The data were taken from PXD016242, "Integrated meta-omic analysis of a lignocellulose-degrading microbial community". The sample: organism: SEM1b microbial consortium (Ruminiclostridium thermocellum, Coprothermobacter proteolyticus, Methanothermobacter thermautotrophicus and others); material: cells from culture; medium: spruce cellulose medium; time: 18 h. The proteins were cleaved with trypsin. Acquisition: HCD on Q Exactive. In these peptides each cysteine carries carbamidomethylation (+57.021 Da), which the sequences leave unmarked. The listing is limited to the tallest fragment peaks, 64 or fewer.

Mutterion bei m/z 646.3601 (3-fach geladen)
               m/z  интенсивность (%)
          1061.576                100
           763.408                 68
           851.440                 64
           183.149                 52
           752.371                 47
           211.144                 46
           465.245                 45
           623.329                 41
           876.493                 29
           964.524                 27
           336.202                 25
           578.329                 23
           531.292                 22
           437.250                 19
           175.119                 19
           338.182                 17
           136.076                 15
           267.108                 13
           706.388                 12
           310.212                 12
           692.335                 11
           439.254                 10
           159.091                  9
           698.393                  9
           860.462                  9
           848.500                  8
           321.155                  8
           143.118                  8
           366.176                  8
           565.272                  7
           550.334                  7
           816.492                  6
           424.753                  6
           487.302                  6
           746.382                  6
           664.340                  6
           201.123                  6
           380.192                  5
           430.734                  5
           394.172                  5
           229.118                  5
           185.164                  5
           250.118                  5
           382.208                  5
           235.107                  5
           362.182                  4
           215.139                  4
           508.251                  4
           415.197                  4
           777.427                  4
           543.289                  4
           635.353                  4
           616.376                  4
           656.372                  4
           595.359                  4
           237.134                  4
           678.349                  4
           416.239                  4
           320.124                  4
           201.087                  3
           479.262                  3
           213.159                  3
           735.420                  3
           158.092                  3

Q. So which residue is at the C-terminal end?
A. It is arginine (R).

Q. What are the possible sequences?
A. VVHEIQGIPLVEWVYR
P(correct): 99%

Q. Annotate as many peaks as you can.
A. 136.076 -> Y immonium; 158.092 -> y1-NH3; 159.091 -> W immonium; 175.119 -> y1; 183.149 -> IP-CO internal; 185.164 -> LV-CO internal; 201.123 -> VE-CO internal; 211.144 -> IP internal; 213.159 -> LV internal; 229.118 -> VE internal; 237.134 -> VH internal; 267.108 -> HE internal; 310.212 -> PLV internal; 321.155 -> y2-NH3; 336.202 -> b3; 338.182 -> y2; 362.182 -> HEI-H2O internal; 366.176 -> VHE internal; 380.192 -> HEI internal; 382.208 -> b7++; 415.197 -> VEW internal; 437.250 -> y3; 439.254 -> PLVE internal; 465.245 -> b4; 479.262 -> VHEI internal; 508.251 -> HEIQ internal; 531.292 -> y8++; 550.334 -> a5; 578.329 -> b5; 623.329 -> y4; 706.388 -> b6; 746.382 -> b7-NH3; 752.371 -> y5; 763.408 -> b7; 848.500 -> a8; 851.440 -> y6; 876.493 -> b8; 964.524 -> y7; 1061.576 -> y8

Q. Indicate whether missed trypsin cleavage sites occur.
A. None.

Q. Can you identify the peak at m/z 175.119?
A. The peak at m/z 175.119 is assigned to y1, which represents the last residue (R), charge 1+.

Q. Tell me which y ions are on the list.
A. y1, y2, y3, y4, y5, y6, y7 and y8.